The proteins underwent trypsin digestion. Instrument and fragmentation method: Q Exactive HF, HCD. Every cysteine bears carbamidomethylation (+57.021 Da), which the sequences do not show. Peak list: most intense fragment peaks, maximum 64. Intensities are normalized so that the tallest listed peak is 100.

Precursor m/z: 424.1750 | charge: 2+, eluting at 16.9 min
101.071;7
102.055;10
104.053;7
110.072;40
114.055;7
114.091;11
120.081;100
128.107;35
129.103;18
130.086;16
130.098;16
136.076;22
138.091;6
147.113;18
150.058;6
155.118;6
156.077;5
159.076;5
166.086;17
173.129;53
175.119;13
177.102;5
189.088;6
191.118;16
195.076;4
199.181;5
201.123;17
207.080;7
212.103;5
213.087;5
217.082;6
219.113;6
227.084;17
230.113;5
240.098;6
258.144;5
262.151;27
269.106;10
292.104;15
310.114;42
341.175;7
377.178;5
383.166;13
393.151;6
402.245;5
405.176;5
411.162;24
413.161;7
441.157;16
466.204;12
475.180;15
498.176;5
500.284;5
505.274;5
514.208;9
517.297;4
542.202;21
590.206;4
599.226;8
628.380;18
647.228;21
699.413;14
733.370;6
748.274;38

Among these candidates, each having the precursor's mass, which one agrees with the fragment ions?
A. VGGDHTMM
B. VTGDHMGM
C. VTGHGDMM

B, that is, VTGDHMGM. How many b and y ions does each candidate match? 3 for A, 8 for B and 6 for C.

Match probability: 0.99
Identified fragments:
173.13 a_2
310.11 internal-GDH
110.07 imm H
748.27 y_7
411.16 internal-TGDH
647.23 y_6
201.12 b_2
441.16 internal-GDHM
475.18 y_4
104.05 imm M
207.08 y_2
150.06 y_1
258.14 b_3
590.21 y_5